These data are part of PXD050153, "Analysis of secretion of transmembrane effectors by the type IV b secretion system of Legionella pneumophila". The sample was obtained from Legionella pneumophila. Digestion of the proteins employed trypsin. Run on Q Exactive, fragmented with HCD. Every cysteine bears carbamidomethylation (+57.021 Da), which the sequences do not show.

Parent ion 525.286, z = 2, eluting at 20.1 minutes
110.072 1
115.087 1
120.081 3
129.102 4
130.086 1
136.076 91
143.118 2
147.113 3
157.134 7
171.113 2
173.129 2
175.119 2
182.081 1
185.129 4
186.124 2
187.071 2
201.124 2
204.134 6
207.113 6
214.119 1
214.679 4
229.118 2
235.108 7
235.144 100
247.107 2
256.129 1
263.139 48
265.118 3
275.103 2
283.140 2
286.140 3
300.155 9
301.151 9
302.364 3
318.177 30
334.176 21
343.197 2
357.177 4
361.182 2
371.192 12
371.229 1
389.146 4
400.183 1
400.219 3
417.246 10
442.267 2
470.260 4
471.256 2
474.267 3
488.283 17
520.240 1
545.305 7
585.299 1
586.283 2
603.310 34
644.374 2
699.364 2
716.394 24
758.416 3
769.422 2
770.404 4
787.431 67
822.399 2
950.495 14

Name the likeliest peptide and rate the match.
{"VYAIDAVNGK": "99%"}

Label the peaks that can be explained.
129.10 -> y1-H2O, 130.09 -> y1-NH3, 136.08 -> Imm-Y, 143.12 -> AV-CO internal, 147.11 -> y1, 157.13 -> AI-CO internal, 171.11 -> AV internal, 185.13 -> AI internal, 186.12 -> y2-H2O, 187.07 -> DA internal, 201.12 -> ID-CO internal, 204.13 -> y2, 207.11 -> YA-CO internal, 214.12 -> VN internal, 229.12 -> ID internal, 235.11 -> YA internal, 235.14 -> a2, 263.14 -> b2, 286.14 -> DAV internal, 300.16 -> AID internal, 301.15 -> y3-NH3, 318.18 -> y3, 334.18 -> b3, 371.19 -> AIDA internal, 400.18 -> DAVN internal, 400.22 -> y4-NH3, 417.25 -> y4, 471.26 -> y5-NH3, 488.28 -> y5, 585.30 -> y6-H2O, 586.28 -> y6-NH3, 603.31 -> y6, 699.36 -> y7-NH3, 716.39 -> y7, 769.42 -> y8-H2O, 770.40 -> y8-NH3, 787.43 -> y8, 950.50 -> y9
Probably mixed in: EYNVALGER [z=2] - 175.12 -> y1, 361.18 -> y3, 474.27 -> y4, 545.31 -> y5, 644.37 -> y6, 758.42 -> y7